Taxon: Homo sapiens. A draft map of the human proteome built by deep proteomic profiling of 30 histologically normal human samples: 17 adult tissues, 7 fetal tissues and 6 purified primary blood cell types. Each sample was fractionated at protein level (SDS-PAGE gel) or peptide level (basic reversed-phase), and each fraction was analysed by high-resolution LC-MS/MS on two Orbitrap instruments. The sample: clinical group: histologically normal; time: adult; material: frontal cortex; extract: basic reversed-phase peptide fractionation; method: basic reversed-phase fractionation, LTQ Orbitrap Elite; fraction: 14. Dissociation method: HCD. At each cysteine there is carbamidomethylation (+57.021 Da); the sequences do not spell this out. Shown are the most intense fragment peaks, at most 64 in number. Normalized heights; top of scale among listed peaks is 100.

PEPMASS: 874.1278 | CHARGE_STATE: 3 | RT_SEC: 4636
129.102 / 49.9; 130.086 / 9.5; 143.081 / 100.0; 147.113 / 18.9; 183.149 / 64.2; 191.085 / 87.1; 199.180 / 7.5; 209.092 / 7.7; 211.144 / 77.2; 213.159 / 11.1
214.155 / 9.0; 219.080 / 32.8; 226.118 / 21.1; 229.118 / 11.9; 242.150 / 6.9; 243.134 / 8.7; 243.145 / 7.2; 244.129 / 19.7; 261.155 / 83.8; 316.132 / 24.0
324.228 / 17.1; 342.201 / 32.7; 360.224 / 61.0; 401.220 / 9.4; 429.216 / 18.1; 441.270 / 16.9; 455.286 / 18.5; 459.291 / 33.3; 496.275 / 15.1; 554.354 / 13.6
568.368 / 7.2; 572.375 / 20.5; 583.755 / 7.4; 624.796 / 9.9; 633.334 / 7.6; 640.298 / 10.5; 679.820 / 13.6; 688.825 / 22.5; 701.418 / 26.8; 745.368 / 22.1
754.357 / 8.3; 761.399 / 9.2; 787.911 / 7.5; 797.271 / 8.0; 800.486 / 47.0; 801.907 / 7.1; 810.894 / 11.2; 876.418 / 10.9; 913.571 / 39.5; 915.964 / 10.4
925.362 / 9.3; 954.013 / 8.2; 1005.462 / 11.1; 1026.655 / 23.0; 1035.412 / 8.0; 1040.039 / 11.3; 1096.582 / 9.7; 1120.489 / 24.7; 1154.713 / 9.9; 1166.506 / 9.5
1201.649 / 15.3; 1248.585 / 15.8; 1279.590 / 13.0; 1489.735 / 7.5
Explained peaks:
147.113 → y1 +K
261.155 → y2 +N
360.224 → y3 +V
459.291 → y4 +V
572.375 → y5 +L
701.418 → y6 +E
800.486 → y7 +V
913.571 → y8 +I
1026.655 → y9 +L
1154.713 → y10 +Q
954.013 → y16 2+
1040.039 → y18 2+ +GD
1096.582 → y19 2+ +I
1201.649 → y21 2+ +PL
219.080 → b2 +SM
316.132 → b3 +P
429.216 → b4 +L
129.102 → y1-H2O
130.086 → y1-NH3
243.145 → y2-H2O
244.129 → y2-NH3
191.085 → a2
401.220 → a4
183.149 → internal-PL-CO
211.144 → internal-PL
213.159 → internal-IV
214.155 → internal-QL-CO
229.118 → internal-VE
242.150 → internal-QL
243.134 → internal-EL
324.228 → internal-PLI
342.201 → internal-IVE
441.270 → internal-VELV
455.286 → internal-LIVE
496.275 → internal-PLIGD
633.334 → internal-PLIGDH
Proposed sequence: SMPLIGDHQDEDKQLIVELVVNK (0.99)
Modifications: none; Chemical formula: C114H190N30O38S; Calculated mass: 2619.3578 Da; Mass error: +1.4 ppm; Intensity explained: 70%; Backbone bonds with an ion: 15 of 22; Protein match: Synapsin-1 (SYN1, P17600); Species: Homo sapiens